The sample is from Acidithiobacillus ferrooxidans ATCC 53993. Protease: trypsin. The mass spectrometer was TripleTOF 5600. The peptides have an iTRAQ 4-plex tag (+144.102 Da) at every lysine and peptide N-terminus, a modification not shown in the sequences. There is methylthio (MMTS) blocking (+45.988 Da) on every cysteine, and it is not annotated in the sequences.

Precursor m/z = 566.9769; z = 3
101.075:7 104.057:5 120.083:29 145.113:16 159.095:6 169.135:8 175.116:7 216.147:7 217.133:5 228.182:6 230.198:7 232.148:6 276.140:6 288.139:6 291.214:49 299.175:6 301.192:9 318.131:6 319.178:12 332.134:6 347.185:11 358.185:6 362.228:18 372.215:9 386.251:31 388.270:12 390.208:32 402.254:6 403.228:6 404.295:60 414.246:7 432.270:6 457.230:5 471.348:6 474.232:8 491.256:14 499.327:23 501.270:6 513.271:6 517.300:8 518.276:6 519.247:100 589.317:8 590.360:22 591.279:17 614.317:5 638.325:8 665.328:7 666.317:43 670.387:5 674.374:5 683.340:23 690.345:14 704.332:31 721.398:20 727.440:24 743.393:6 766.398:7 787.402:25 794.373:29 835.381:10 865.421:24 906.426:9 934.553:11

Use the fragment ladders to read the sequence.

A precursor at m/z 566.9769 with charge 3+ means a neutral mass of 1697.909 Da.

y ladder, read from the C-terminal end, beginning with water plus a proton (19.018):
y1 291.214: +272.196 = K(+144.10)
y2 404.295: +113.081 = L/I
y(n) 590.360: +186.065 = a gap that fits W, or A + D, or E + G (order open)
y(n) 721.398: +131.038 = M
Gap from the last y ion to MH+: 977.52 = an unread stretch

b ladder, starting at 1.007 for a proton, read from the N-terminus:
b2 319.178: +318.171 = a mass that would fit S + S, after taking off the terminal +144.10
b3 390.208: +71.030 = A
b4 519.247: +129.039 = E
b5 666.317: +147.070 = F
b6 794.373: +128.056 = Q
b7 865.421: +71.048 = A

b 865.421 plus y 721.398 differs from the neutral mass plus two protons by 113.10 = L/I

The steps fix <gap 318.171>AEFQALM<gap 186.065>LK, where a mass stands for residues that they leave open. I and L are not distinguished.

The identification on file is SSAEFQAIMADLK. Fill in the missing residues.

Gap 318.171 -> (itraq4)-SS (318.166)
Gap 186.065 -> AD (186.064)
The peptide's calculated mass is 1697.890 Da.

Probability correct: 90%
Matched peaks: 120.083 = imm F; 291.214 = y(1); 319.178 = b(2); 390.208 = b(3); 404.295 = y(2); 491.256 = a(4); 517.300 = y(8)++; 519.247 = b(4); 590.360 = y(4); 638.325 = a(5); 666.317 = b(5); 721.398 = y(5); 794.373 = b(6); 865.421 = b(7)